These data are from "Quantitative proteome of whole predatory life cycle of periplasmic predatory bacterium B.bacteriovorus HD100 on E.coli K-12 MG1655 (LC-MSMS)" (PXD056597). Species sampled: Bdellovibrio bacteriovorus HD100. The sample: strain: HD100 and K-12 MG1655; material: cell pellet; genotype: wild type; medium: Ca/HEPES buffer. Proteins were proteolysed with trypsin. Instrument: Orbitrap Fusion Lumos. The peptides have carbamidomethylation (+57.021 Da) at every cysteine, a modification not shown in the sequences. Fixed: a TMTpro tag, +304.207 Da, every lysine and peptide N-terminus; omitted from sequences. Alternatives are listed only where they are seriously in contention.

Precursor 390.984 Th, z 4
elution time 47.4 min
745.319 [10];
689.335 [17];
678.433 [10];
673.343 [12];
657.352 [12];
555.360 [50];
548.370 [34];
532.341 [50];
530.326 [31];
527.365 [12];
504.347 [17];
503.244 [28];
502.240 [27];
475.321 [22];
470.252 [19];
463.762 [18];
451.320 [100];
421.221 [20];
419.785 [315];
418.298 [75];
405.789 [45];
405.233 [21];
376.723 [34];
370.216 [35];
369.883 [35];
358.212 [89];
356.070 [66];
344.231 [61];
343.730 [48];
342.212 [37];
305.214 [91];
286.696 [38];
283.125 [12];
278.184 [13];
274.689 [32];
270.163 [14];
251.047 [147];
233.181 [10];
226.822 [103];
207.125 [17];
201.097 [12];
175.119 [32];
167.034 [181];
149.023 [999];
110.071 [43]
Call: LHQCGLPK
Probability correct: 90%
PTMs: only the fixed ones
Molecular formula: C57[13C]14H119N15[15N]4O17S
Cleavages seen: 5 of 7
Protein match: DNA-directed RNA polymerase subunit beta' (rpoC, Q6MJ10)
Residues: 363-370
Observed mass: 1559.907 Da
Order not shown by the fragments: C4-L6
Matched peaks:
745.319 [10] <n/a>;
689.335 [17] <n/a>;
678.433 [10] <n/a>;
673.343 [12] <n/a>;
657.352 [12] <n/a>;
555.360 [50] <b2>;
548.370 [34] <y2>;
532.341 [50] <n/a>;
530.326 [31] <n/a>;
527.365 [12] <a2>;
504.347 [17] <n/a>;
503.244 [28] <n/a>;
502.240 [27] <n/a>;
475.321 [22] <n/a>;
470.252 [19] <n/a>;
463.762 [18] <n/a>;
451.320 [100] <y1>;
421.221 [20] <n/a>;
419.785 [315] <n/a>;
418.298 [75] <b1>;
405.789 [45] <n/a>;
405.233 [21] <n/a>;
376.723 [34] <n/a>;
370.216 [35] <n/a>;
369.883 [35] <n/a>;
358.212 [89] <n/a>;
356.070 [66] <n/a>;
344.231 [61] <n/a>;
343.730 [48] <n/a>;
342.212 [37] <b3^2>;
305.214 [91] <tag ion>;
286.696 [38] <n/a>;
283.125 [12] <n/a>;
278.184 [13] <b2^2>;
274.689 [32] <y2^2>;
270.163 [14] <n/a>;
251.047 [147] <n/a>;
233.181 [10] <n/a>;
226.822 [103] <n/a>;
207.125 [17] <n/a>;
201.097 [12] <n/a>;
175.119 [32] <n/a>;
167.034 [181] <n/a>;
149.023 [999] <n/a>;
110.071 [43] <imm. H>